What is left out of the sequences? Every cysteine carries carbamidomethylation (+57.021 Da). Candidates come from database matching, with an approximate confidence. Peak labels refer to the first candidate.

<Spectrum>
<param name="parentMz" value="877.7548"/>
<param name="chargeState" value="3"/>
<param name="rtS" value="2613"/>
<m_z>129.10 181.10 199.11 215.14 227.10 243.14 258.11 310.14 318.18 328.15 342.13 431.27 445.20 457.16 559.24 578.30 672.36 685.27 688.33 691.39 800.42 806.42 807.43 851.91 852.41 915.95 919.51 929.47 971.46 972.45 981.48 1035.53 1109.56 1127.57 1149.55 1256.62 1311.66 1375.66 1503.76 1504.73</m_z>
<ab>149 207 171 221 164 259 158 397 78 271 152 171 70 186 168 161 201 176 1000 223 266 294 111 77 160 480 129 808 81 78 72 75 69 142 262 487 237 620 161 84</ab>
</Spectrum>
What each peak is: 318.18 -> y3; 431.27 -> y4; 578.30 -> y5; 691.39 -> y6; 806.42 -> y7; 919.51 -> y8; 1149.55 -> y10; 1375.66 -> y12; 688.33 -> y12^2; 851.91 -> y15^2; 672.36 -> b6; 800.42 -> b7; 929.47 -> b8; 1127.57 -> b10; 1256.62 -> b11; 129.10 -> y1-H2O; 1311.66 -> y12-CH4SO; 971.46 -> y17-H2O^2; 1109.56 -> b10-H2O; 181.10 -> int. PT-H2O; 199.11 -> int. PT; 215.14 -> int. IE-CO; 227.10 -> int. EP; 243.14 -> int. IE; 258.11 -> int. QE; 310.14 -> int. EPT-H2O; 328.15 -> int. EPT; 342.13 -> int. PED; 445.20 -> int. IESD; 457.16 -> int. PEDD; 685.27 -> int. PEDDLD
Plausible peptides:
1. KIESDVQEPTEPEDDLDIM(+15.99)LGNK (confident, 99%)
Modifications: oxidation on M19
Precursor error: +5.9 ppm
Matched intensity: 85%
Measured neutral mass: 2630.243 Da
Order not fixed by the main ion series: K1-V6, P9-T10, P12-E13, G21-K23

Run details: Sample: Homo sapiens. Fragmented by HCD.